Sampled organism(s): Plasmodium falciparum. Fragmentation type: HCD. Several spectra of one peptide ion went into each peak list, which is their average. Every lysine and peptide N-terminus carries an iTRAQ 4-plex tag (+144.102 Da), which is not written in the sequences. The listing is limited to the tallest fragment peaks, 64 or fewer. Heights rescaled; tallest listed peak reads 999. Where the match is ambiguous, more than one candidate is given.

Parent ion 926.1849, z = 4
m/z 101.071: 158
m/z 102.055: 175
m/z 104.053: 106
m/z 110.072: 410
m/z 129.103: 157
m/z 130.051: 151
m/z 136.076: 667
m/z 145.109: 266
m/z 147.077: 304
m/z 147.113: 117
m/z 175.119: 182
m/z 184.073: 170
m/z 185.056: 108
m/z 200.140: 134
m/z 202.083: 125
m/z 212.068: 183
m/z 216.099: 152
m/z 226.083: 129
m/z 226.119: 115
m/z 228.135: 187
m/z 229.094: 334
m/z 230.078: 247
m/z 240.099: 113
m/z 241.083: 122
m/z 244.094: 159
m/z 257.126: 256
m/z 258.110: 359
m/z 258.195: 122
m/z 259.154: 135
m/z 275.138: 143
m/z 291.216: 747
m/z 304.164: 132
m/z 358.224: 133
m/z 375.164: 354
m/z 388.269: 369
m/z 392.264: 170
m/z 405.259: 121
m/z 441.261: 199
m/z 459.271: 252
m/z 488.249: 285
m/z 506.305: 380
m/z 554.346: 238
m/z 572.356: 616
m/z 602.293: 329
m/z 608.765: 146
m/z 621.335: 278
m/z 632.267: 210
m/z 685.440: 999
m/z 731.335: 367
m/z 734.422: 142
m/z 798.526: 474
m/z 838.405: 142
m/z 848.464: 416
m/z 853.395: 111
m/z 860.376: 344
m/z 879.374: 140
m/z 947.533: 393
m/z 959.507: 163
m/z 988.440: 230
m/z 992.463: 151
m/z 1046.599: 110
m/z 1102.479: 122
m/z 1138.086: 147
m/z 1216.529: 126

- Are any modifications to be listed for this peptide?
  Yes. Modification entry: phosphorylation on S16.

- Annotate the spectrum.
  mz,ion
291.216,y1
392.264,y2
506.305,y3
621.335,y4
734.422,y5
848.464,y6
947.533,y7
1046.599,y8
375.164,b2
488.249,b3
602.293,b4
731.335,b5
860.376,b6
988.440,b7
1102.479,b8
1216.529,b9
959.507,y14-H3PO4++
1138.086,y17-H3PO4++
101.071,imm Q
102.055,imm E
110.072,imm H
136.076,imm Y
145.109,tag ion

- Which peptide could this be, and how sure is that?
  DDINEEQNNIDEIYKS(+79.97)DDHVVNLDNTK [0.90]; alternatively DDINEEQNNIDEIY(+79.97)KSDDHVVNLDNTK [0.05]
The doubt is over which residue is modified.

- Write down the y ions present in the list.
  y1, y2, y3, y4, y5, y6, y7 and y8.

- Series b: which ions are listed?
  b2, b3, b4, b5, b6, b7, b8 and b9.